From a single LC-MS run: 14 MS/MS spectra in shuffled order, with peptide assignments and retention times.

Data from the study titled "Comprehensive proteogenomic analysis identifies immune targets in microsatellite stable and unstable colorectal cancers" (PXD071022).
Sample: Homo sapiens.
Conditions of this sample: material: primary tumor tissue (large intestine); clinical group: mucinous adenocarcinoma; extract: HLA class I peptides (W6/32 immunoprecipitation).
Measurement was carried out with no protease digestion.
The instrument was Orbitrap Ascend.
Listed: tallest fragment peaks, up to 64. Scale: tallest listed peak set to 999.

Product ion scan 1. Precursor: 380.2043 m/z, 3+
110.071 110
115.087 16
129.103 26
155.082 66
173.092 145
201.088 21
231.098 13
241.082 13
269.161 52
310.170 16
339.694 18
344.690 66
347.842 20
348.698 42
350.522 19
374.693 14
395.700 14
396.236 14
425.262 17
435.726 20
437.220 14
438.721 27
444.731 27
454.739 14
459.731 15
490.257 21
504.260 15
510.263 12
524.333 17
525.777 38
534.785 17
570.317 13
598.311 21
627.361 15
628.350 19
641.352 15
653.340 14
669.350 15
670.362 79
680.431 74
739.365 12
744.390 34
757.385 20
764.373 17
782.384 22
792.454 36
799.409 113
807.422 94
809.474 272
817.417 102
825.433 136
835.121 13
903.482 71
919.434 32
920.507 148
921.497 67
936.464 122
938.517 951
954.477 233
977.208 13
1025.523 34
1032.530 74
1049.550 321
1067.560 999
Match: AEEERVRHL
P(correct): 0.99
Peak labels: [(1067.560, "y8"), (938.517, "y7"), (1049.550, "y8-H2O"), (809.474, "y6"), (920.507, "y7-H2O"), (173.092, "a2"), (110.071, "immonium H"), (680.431, "y5"), (921.497, "y7-NH3"), (269.161, "y2"), (525.777, "y8-NH3++"), (792.454, "y6-NH3"), (201.088, "b2"), (435.726, "b7++"), (425.262, "y3"), (524.333, "y4"), (504.260, "b8++"), (396.236, "y6-H2O++")]
RT (min): 20.7

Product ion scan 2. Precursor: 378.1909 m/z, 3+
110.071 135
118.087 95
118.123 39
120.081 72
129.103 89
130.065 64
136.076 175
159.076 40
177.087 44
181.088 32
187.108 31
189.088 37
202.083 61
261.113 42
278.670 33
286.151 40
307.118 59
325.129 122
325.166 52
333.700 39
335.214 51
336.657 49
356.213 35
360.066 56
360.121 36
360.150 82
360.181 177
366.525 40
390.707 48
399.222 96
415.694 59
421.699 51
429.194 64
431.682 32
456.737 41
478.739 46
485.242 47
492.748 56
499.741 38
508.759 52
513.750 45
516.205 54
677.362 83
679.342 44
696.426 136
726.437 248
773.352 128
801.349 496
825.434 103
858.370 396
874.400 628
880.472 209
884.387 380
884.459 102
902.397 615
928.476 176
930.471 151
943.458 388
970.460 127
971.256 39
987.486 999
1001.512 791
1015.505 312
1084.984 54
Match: REDDRETLV
P(correct): 0.99
Peak labels: [(874.400, "a7"), (902.397, "b7"), (801.349, "b6"), (884.387, "b7-H2O"), (773.352, "a6"), (118.087, "y1"), (415.694, "y7-NH3++"), (516.205, "b4"), (336.657, "b5++"), (286.151, "b2")]
RT (min): 32.1

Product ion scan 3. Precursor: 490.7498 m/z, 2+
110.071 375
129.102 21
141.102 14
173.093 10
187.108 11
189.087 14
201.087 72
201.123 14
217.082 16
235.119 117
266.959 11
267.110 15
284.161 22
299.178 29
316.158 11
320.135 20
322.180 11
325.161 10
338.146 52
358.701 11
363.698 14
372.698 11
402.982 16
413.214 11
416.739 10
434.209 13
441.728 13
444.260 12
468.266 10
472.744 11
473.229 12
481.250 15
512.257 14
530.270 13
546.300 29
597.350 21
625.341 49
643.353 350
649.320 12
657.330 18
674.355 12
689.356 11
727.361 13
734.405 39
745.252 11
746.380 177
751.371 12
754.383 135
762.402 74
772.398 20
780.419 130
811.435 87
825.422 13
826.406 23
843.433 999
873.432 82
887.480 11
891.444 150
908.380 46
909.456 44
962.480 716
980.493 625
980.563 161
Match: HPGRNSIEA
P(correct): 0.95
Peak labels: [(843.433, "y8"), (980.493, "parent"), (110.071, "immonium H"), (746.380, "y7"), (891.444, "b8"), (235.119, "b2"), (873.432, "b8-H2O"), (762.402, "b7"), (201.087, "y2-H2O"), (625.341, "int(PGRNSI)"), (734.405, "a7"), (826.406, "y8-NH3"), (512.257, "int(PGRNS)"), (201.123, "int(SI)"), (825.422, "y8-H2O"), (649.320, "b6"), (316.158, "b6-H2O++"), (372.698, "b7-H2O++"), (413.214, "y8-H2O++"), (689.356, "y6"), (325.161, "b6++")]
RT (min): 17.6

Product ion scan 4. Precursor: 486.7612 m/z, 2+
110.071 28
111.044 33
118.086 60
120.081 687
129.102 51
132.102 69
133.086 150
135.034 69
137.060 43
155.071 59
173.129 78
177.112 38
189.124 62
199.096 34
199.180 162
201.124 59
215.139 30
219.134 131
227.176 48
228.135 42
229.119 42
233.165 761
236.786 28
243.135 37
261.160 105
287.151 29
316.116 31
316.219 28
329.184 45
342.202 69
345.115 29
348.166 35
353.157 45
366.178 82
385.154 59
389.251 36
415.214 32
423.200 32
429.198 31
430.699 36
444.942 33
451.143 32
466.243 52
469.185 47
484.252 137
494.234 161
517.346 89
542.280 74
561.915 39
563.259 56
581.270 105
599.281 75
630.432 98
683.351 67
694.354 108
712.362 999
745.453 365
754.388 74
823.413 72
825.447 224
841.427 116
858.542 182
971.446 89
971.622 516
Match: FLLDHGASL
P(correct): 0.99
Peak labels: [(712.362, "y7"), (233.165, "a2"), (120.081, "immonium F"), (825.447, "y8"), (199.180, "int(LL-CO)"), (484.252, "y5"), (219.134, "y2"), (841.427, "b8"), (694.354, "y7-H2O"), (581.270, "y6-H2O"), (261.160, "b2"), (366.178, "int(LDH)"), (599.281, "y6"), (754.388, "b7"), (823.413, "b8-H2O"), (342.202, "int(LLD)"), (132.102, "y1"), (683.351, "b6"), (201.124, "y2-H2O"), (466.243, "y5-H2O"), (227.176, "int(LL)"), (329.184, "y4-H2O"), (353.157, "int(HGAS)"), (229.119, "int(LD)"), (423.200, "int(LDHG)"), (110.071, "immonium H")]
RT (min): 82.5

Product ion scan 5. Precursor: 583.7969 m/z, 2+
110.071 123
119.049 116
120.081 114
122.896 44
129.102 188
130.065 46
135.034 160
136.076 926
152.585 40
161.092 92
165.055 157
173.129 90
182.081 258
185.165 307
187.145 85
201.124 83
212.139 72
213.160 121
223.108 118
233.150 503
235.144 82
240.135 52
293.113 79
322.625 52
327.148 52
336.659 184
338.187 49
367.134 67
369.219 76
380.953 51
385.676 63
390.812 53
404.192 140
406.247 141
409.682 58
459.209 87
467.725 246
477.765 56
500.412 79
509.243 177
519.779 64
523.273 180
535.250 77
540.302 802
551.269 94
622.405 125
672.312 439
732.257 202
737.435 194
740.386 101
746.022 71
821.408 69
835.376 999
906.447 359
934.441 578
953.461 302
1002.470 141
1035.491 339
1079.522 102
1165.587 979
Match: KENYHYVTI
P(correct): 0.99
Peak labels: [(835.376, "b6"), (136.076, "immonium Y"), (934.441, "b7"), (233.150, "y2"), (672.312, "b5"), (906.447, "a7"), (1035.491, "b8"), (467.725, "b7++"), (336.659, "b5++"), (509.243, "b8-H2O++"), (110.071, "immonium H"), (173.129, "int(VT-CO)"), (459.209, "b7-NH3++"), (201.124, "int(VT)"), (535.250, "b4"), (409.682, "b6-NH3++"), (240.135, "b2-H2O")]
RT (min): 54.1

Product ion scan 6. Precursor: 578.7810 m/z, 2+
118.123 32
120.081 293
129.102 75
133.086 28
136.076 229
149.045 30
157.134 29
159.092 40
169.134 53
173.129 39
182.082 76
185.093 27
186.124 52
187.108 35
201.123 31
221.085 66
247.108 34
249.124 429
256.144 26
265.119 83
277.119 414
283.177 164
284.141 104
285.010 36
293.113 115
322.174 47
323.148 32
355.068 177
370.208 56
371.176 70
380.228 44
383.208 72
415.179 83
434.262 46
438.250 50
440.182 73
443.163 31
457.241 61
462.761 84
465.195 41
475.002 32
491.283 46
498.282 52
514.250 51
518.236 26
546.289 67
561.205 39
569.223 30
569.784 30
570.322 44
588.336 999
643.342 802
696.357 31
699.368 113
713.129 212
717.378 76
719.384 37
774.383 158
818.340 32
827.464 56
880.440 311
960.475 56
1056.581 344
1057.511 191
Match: FEYEPGKSSI
P(correct): 0.99
Peak labels: [(588.336, "y6"), (249.124, "a2"), (277.119, "b2"), (880.440, "y8"), (120.081, "immonium F"), (136.076, "immonium Y"), (283.177, "int(PGK)"), (293.113, "int(EY)"), (699.368, "y7-H2O"), (265.119, "int(EY-CO)"), (717.378, "y7"), (440.182, "b3"), (457.241, "int(PGKSS)"), (370.208, "int(PGKS)"), (186.124, "int(GK)"), (434.262, "y4"), (491.283, "y5"), (570.322, "y6-H2O"), (201.123, "y2-H2O"), (569.223, "b4")]
RT (min): 59.9

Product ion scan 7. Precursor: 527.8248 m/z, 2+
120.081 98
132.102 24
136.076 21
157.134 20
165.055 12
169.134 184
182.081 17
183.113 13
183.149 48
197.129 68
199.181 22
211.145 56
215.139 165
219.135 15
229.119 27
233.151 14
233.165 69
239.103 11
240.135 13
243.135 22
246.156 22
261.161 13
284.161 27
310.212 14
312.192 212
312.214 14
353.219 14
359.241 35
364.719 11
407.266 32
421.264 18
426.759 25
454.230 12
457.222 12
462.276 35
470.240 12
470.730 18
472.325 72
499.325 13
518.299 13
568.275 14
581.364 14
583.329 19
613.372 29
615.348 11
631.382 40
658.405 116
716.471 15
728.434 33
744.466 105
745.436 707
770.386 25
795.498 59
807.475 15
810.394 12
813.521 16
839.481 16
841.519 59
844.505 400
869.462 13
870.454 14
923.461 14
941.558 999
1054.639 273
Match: IPVSWLIRA
P(correct): 0.99
Peak labels: [(941.558, "y8"), (745.436, "y6"), (844.505, "y7"), (1054.639, "parent"), (169.134, "int(PV-CO)"), (658.405, "y5"), (472.325, "y4"), (197.129, "int(PV)"), (211.145, "b2"), (183.149, "a2"), (462.276, "y8-H2O++"), (359.241, "y3"), (284.161, "int(PVS)"), (246.156, "y2"), (583.329, "b5"), (310.212, "b3"), (470.240, "int(PVSW)")]
Probable second peptide in the scan: FLEKLLPPV, charge 2, m/z 528.33; its peaks: y2 215.139, b2 261.161, y3 312.192, b4 518.299, b5 631.382, b6 744.466, y7 795.498, b7 841.519
RT (min): 101.6

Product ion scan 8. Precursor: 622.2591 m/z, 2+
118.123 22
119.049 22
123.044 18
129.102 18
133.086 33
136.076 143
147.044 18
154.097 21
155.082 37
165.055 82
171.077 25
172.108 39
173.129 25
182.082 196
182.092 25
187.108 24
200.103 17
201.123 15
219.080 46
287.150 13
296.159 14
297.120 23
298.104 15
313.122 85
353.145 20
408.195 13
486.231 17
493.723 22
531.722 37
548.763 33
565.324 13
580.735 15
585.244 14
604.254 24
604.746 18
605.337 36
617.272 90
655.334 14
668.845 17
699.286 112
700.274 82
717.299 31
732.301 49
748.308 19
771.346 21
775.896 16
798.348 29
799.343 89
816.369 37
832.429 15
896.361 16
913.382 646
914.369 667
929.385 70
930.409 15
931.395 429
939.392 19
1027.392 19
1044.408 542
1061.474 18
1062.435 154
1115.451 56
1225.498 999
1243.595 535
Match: QADMRDVDMY
P(correct): 0.99
Peak labels: [(914.369, "b8-NH3"), (913.382, "b8-H2O"), (1044.408, "y8"), (931.395, "b8"), (182.082, "y1"), (1062.435, "b9"), (136.076, "immonium Y"), (699.286, "b6-H2O"), (799.343, "b7-NH3"), (313.122, "y2"), (700.274, "b6-NH3"), (929.385, "y7"), (1115.451, "y9"), (172.108, "a2"), (531.722, "b9++"), (816.369, "b7"), (717.299, "b6"), (798.348, "y6"), (182.092, "b2-H2O"), (297.120, "b3-H2O"), (1027.392, "y8-NH3"), (200.103, "b2"), (486.231, "int(RDVD)"), (298.104, "b3-NH3"), (585.244, "b5-NH3")]
RT (min): 58.6

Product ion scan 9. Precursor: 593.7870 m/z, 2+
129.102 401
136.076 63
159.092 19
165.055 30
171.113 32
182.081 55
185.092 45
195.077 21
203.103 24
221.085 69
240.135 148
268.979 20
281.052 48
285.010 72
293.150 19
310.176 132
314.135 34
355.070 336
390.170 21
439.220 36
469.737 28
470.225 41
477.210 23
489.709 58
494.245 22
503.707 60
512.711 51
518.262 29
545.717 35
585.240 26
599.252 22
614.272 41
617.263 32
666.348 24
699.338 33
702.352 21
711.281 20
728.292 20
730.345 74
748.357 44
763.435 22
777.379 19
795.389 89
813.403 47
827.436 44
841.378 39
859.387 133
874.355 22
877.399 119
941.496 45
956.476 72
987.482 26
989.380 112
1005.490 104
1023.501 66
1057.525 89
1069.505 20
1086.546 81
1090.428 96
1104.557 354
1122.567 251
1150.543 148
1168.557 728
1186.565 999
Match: ETEKM[Oxidation]IEKY
P(correct): 0.99
Peak labels: [(1186.565, "parent"), (859.387, "b7-H2O"), (310.176, "y2"), (877.399, "b7"), (1005.490, "b8"), (1057.525, "y8"), (730.345, "b6-H2O"), (956.476, "y7"), (136.076, "immonium Y"), (182.081, "y1"), (813.403, "b7-CH4SO"), (941.496, "b8-CH4SO"), (748.357, "b6"), (827.436, "y6"), (470.225, "b4-H2O"), (439.220, "y3"), (699.338, "y5"), (617.263, "b5-H2O"), (469.737, "y7-H2O++"), (987.482, "b8-H2O"), (203.103, "a2"), (763.435, "y6-CH4SO"), (494.245, "b8-H2O++"), (293.150, "y2-NH3")]
Probable second peptide in the scan: PTDMEHTGHY, charge 2, m/z 594.24; its peaks: b3 314.135, y4 477.210, y5 614.272, b6 711.281, y7 874.355, y8 989.380, y9 1090.428
RT (min): 25.2

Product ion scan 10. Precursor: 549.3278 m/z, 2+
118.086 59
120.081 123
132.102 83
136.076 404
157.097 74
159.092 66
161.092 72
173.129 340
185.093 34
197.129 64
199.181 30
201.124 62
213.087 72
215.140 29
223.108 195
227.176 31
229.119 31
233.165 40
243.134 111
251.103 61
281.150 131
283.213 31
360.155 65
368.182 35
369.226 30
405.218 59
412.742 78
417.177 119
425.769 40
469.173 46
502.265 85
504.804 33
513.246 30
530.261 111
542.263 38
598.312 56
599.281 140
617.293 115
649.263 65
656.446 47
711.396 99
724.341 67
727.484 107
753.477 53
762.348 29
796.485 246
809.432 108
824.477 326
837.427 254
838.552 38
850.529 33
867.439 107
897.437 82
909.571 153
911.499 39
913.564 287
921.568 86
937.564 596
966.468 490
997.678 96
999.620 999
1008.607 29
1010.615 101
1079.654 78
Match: SPWARLLLAA
P(correct): 0.99
Peak labels: [(937.564, "b8"), (824.477, "b7"), (913.564, "y8"), (796.485, "a7"), (909.571, "a8"), (727.484, "y7"), (1010.615, "y9"), (711.396, "b6"), (412.742, "b7++"), (157.097, "a2"), (161.092, "y2"), (159.092, "immonium W"), (598.312, "b5"), (656.446, "y6"), (185.093, "b2"), (504.804, "b9++"), (1008.607, "b9")]
RT (min): 113.4

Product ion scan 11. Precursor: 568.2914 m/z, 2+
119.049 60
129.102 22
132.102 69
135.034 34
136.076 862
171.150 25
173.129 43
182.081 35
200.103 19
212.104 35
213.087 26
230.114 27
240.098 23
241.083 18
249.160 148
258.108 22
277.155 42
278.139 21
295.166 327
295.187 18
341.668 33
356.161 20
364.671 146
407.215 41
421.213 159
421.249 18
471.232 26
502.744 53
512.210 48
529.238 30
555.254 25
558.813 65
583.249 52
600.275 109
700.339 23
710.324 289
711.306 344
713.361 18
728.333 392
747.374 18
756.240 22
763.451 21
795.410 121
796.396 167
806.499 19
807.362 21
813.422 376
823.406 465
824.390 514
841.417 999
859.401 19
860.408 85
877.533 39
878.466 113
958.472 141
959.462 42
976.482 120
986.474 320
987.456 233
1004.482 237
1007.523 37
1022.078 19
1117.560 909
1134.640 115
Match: QEDRAQLYI
P(correct): 0.99
Peak labels: [(841.417, "b7"), (136.076, "immonium Y"), (824.390, "b7-NH3"), (823.406, "b7-H2O"), (728.333, "b6"), (813.422, "a7"), (711.306, "b6-NH3"), (295.166, "y2"), (986.474, "b8-H2O"), (710.324, "b6-H2O"), (1004.482, "b8"), (987.456, "b8-NH3"), (421.213, "b7++"), (364.671, "b6++"), (976.482, "a8"), (600.275, "b5"), (132.102, "y1"), (502.744, "b8++"), (583.249, "b5-NH3"), (512.210, "b4-NH3"), (277.155, "y2-H2O"), (1007.523, "y8"), (529.238, "b4"), (230.114, "a2"), (471.232, "int(DRAQ)"), (700.339, "a6"), (240.098, "b2-H2O"), (258.108, "b2"), (763.451, "y6"), (356.161, "b6-NH3++"), (200.103, "int(AQ)"), (241.083, "b2-NH3")]
RT (min): 64.0

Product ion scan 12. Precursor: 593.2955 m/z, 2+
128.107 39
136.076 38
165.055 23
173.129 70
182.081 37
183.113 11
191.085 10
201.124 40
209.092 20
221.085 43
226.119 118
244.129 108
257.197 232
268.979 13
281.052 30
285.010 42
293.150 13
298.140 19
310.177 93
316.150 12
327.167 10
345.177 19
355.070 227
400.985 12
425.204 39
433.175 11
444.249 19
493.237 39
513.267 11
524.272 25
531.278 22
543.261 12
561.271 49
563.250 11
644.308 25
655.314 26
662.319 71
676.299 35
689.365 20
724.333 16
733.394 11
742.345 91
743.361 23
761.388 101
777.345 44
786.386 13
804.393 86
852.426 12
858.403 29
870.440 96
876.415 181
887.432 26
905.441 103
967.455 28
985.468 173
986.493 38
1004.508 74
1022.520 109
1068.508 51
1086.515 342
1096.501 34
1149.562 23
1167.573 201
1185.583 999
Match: VTDKSMVDKY
P(correct): 0.99
Peak labels: [(1185.583, "parent"), (1086.515, "y9"), (876.415, "b8"), (985.468, "y8"), (244.129, "int(DK)"), (761.388, "b7"), (870.440, "y7"), (310.177, "y2"), (742.345, "y6"), (1004.508, "b9"), (662.319, "b6"), (173.129, "a2"), (1068.508, "y9-H2O"), (201.124, "b2"), (493.237, "y8++"), (425.204, "y3"), (986.493, "b9-H2O"), (136.076, "immonium Y"), (182.081, "y1"), (858.403, "b8-H2O"), (967.455, "y8-H2O"), (655.314, "y5"), (524.272, "y4"), (644.308, "b6-H2O"), (531.278, "b5"), (298.140, "b3-H2O"), (345.177, "int(TDK)"), (444.249, "b4"), (724.333, "y6-H2O"), (293.150, "y2-NH3"), (316.150, "b3"), (852.426, "y7-H2O"), (433.175, "int(SMVD)"), (513.267, "b5-H2O"), (183.113, "b2-H2O"), (733.394, "a7"), (327.167, "int(TDK-H2O)")]
RT (min): 34.1

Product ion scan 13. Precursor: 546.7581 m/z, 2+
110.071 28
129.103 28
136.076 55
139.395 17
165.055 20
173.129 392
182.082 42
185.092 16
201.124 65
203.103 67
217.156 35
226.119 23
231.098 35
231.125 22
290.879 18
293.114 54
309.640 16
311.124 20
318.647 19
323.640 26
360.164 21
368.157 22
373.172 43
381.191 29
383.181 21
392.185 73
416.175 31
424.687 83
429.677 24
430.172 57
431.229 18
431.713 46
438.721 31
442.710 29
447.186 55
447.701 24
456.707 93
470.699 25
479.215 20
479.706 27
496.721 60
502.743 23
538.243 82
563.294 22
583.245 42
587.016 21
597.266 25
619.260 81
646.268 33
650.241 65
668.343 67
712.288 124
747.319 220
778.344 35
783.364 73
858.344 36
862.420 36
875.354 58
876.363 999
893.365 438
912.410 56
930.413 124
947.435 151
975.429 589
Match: TEHNHQEVV
P(correct): 0.99
Peak labels: [(876.363, "b7"), (975.429, "b8"), (747.319, "b6"), (947.435, "a8"), (538.243, "parent-NH3++"), (619.260, "b5"), (203.103, "a2"), (430.172, "b7-NH3++"), (431.713, "y7++"), (858.344, "b7-H2O"), (862.420, "y7"), (231.098, "b2"), (217.156, "y2"), (110.071, "immonium H"), (479.706, "b8-NH3++"), (429.677, "b7-H2O++"), (368.157, "b3"), (479.215, "b8-H2O++")]
Probable second peptide in the scan: TVDKHSDEY, charge 2, m/z 547.24; its peaks: y1 182.082, b2 201.124, y2 311.124, y5 650.241, b7 783.364, y7 893.365, b8 912.410
RT (min): 14.9

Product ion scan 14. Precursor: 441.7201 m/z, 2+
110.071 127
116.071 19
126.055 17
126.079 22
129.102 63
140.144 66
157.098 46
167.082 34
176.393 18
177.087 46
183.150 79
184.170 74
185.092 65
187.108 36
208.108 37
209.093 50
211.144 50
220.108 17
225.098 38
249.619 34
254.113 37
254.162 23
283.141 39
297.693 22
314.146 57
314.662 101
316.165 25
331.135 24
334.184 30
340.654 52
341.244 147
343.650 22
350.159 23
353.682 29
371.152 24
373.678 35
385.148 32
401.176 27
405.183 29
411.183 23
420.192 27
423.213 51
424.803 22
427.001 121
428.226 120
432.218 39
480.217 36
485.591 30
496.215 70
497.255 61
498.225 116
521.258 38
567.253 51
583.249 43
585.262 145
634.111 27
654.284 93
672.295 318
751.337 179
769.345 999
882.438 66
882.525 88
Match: LPSSPSHSA
P(correct): 0.99
Peak labels: [(769.345, "y8"), (672.295, "y7"), (751.337, "y8-H2O"), (585.262, "y6"), (110.071, "immonium H"), (498.225, "y5"), (654.284, "y7-H2O"), (183.150, "a2"), (185.092, "int(PS)"), (314.146, "y3"), (567.253, "y6-H2O"), (211.144, "b2"), (157.098, "int(PS-CO)"), (177.087, "y2"), (225.098, "int(SH)"), (480.217, "y5-H2O"), (249.619, "y5++"), (167.082, "int(PS-H2O)"), (353.682, "b7++"), (401.176, "y4")]
RT (min): 20.5